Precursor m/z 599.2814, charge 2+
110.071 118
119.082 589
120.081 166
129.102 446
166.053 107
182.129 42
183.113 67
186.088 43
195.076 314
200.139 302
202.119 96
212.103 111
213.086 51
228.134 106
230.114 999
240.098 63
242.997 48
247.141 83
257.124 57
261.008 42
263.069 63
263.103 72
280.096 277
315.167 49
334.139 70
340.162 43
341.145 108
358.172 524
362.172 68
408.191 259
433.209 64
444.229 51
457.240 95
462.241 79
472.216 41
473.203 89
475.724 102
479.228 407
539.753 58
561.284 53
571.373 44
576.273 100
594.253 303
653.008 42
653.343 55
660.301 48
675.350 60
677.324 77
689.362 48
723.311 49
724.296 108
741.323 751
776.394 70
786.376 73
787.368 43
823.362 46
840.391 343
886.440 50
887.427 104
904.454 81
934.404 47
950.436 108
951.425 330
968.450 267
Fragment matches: 166.053 y1 | 280.096 y2 | 408.191 y3 | 479.228 y4 | 594.253 y5 | 741.323 y6 | 840.391 y7 | 968.450 y8 | 230.114 b2 | 358.172 b3 | 457.240 b4 | 263.069 y2-NH3 | 677.324 y6-CH4SO | 723.311 y6-H2O | 724.296 y6-NH3 | 776.394 y7-CH4SO | 823.362 y7-NH3 | 904.454 y8-CH4SO | 950.436 y8-H2O | 951.425 y8-NH3 | 475.724 y8-H2O²⁺ | 539.753 y9-H2O²⁺ | 212.103 b2-H2O | 213.086 b2-NH3 | 340.162 b3-H2O | 341.145 b3-NH3 | 202.119 a2 | 200.139 AK internal | 228.134 QV internal | 257.124 QQ internal | 263.103 FD internal | 315.167 DAK internal | 334.139 FDA internal | 362.172 VFD internal | 433.209 VFDA internal | 120.081 Imm-F
Possible identities:
* TQQVFDAKNM(+15.99) (confidence 0.99)
Elemental formula: C50H80N14O18S
Precursor error: -1.1 ppm
Intensity explained: 70%
Bond coverage: 8 of 9
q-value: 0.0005
Protein's organism: Homo sapiens
Order taken from the database: T1-Q2

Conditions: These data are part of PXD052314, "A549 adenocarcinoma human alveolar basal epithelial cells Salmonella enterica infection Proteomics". The study's record names Escherichia coli and Homo sapiens. Which protease was used? None; the peptides were measured undigested. Measured on Orbitrap Exploris 480 (HCD).